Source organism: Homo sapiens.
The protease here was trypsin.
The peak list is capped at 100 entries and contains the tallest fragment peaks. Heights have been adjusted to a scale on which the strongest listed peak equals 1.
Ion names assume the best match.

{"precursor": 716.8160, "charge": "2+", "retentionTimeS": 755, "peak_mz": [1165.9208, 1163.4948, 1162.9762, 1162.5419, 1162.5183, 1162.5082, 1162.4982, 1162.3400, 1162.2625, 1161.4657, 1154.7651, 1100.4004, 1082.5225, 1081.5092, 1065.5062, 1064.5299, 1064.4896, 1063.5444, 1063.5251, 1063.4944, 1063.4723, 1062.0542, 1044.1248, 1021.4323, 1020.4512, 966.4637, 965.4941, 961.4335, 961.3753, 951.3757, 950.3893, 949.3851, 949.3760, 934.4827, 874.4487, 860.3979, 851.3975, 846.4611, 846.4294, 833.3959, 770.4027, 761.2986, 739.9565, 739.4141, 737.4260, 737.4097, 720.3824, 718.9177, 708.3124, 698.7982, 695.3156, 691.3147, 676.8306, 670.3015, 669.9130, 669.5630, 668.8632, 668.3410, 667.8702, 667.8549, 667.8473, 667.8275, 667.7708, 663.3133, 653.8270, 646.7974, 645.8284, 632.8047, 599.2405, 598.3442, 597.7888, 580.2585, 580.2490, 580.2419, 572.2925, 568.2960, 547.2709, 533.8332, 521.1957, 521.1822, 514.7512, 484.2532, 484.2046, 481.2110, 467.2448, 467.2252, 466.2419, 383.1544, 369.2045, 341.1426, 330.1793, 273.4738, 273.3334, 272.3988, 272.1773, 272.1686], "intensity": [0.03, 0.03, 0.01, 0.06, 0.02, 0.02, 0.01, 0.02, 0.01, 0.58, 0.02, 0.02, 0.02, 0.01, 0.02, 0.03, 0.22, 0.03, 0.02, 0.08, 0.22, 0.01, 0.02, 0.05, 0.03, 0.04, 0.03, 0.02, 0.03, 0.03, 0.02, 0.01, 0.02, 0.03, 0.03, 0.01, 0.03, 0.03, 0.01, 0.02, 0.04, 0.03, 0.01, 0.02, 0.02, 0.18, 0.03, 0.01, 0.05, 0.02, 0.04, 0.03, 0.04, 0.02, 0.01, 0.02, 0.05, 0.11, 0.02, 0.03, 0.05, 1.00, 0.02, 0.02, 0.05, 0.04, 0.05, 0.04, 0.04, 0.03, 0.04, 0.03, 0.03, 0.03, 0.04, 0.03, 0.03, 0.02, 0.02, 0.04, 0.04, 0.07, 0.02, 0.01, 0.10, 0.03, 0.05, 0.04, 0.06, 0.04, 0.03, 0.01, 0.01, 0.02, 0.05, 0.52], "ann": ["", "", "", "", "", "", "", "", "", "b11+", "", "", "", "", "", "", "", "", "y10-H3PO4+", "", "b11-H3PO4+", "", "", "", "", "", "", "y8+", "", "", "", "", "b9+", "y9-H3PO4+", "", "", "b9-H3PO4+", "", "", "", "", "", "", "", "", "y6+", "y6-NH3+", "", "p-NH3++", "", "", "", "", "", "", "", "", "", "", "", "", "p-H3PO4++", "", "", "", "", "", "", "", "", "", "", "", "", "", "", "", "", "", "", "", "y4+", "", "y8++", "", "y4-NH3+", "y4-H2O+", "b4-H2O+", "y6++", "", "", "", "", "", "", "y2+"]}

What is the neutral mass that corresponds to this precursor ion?
By the relation M = (m/z − 1.00728) × 2, M is 1431.617 Da.

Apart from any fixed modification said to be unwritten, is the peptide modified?
Yes, the following: phosphorylation on S7.

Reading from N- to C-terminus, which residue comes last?
That is arginine (R).

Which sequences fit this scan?
AEAEAGS[+79.9663]PRPDPR
Assignment confidence: almost certain